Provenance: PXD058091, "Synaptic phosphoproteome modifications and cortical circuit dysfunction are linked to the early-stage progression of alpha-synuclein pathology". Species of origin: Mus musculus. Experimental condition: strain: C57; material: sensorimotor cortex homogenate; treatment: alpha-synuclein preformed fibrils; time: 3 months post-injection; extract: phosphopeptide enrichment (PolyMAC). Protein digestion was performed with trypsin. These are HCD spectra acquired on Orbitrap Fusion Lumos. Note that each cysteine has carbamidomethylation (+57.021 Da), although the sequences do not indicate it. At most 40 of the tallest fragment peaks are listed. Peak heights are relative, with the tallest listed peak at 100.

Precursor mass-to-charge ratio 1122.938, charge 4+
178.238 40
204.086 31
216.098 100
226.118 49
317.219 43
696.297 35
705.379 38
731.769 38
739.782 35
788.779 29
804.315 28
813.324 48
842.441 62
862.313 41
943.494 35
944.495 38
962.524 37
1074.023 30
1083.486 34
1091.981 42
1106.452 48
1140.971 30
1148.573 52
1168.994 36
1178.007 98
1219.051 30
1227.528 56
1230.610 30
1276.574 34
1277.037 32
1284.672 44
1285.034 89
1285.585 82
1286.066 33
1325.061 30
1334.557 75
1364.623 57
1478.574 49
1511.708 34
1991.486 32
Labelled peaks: 317.22: y3 +AVK; 705.38: y7; 962.52: y9 +KE; 1148.57: y11 +AD; 1511.71: y14 +FTD; 1140.97: y20(2+); 216.10: b2 +SQ; 696.30: b6; 788.78: b13(2+); 862.31: b14(2+) +F; 944.50: y9-H2O; 1091.98: y20-H3PO4(2+); 1178.01: y22-H3PO4(2+); 1227.53: y23-H3PO4(2+); 1285.03: y24-H3PO4(2+); 1325.06: y24-H2O(2+); 1106.45: b10-H3PO4; 1478.57: b13-H3PO4; 739.78: b13-H3PO4(2+); 813.32: b14-H3PO4(2+)
Best candidate: SQLDDHPES(+79.97)DEENFVDVGDDS(+79.97)DDEKFTDADKETATDAVK
How sure: 85%
Other contenders: SQLDDHPES(+79.97)DEENFVDVGDDSDDEKFT(+79.97)DADKETATDAVK (5%)
Positional isomers that this scan does not fully resolve.
PTMs: phosphorylation on S9 and phosphorylation on S21 | Calculated mass: 4487.7487 Da | Share of listed intensity explained: 54% | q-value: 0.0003 | Organism: Mus musculus | Neutral mass: 4487.723 Da | Residues the ladder does not order: S1-Q2, L3-H6, P7-N13, V15-D19, D20-K25, F26-D28, A29-D30, K31-E32, T33-D36, A37-K39